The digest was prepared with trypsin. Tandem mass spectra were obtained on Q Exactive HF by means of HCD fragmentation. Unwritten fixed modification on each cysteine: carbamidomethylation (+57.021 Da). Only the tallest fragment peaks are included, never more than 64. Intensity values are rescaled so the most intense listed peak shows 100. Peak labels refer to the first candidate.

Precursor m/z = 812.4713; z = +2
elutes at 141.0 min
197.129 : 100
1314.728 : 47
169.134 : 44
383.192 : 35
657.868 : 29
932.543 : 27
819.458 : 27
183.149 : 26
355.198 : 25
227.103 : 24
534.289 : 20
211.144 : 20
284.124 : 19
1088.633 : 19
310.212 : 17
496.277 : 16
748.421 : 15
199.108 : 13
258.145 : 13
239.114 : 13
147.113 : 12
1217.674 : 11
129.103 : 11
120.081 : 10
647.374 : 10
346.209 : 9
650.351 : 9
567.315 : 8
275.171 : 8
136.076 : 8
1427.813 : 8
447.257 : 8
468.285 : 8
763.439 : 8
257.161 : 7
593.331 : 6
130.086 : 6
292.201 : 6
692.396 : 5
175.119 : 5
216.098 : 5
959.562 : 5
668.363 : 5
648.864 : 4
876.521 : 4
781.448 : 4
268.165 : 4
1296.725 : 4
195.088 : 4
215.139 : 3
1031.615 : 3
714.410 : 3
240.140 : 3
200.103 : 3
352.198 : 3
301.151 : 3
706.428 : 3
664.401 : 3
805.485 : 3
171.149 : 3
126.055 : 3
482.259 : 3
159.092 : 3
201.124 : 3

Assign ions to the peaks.
  129.103 y1-H2O
  130.086 y1-NH3
  147.113 y1
  169.134 a2
  183.149 PL-CO internal
  197.129 b2
  199.108 PE-CO internal
  200.103 AQ internal
  201.124 IS internal
  211.144 PL internal
  215.139 TI internal
  227.103 PE internal
  257.161 y2-H2O
  258.145 y2-NH3
  275.171 y2
  284.124 PEG internal
  292.201 b3-H2O
  301.151 TAQ internal
  310.212 b3
  346.209 y3
  383.192 PEGV internal
  447.257 y4
  496.277 PEGVI internal
  534.289 y5
  567.315 PEGVIA internal
  593.331 b6
  647.374 y6
  648.864 y13-H2O²⁺
  657.868 y13²⁺
  664.401 a7
  692.396 b7
  714.410 y14²⁺
  748.421 y7
  805.485 b8
  819.458 y8
  876.521 b9
  932.543 y9
  959.562 b10-H2O
  1031.615 y10
  1088.633 y11
  1217.674 y12
  1296.725 y13-H2O
  1314.728 y13
  1427.813 y14

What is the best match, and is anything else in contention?
VPLPEGVIATISTAQK - secure, 99%

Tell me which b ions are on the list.
b2, b3, b6, b7, b8 and b9.

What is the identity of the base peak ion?
The peak at m/z 197.129 is assigned to b2, which represents the first 2 residues (VP), charge 1+.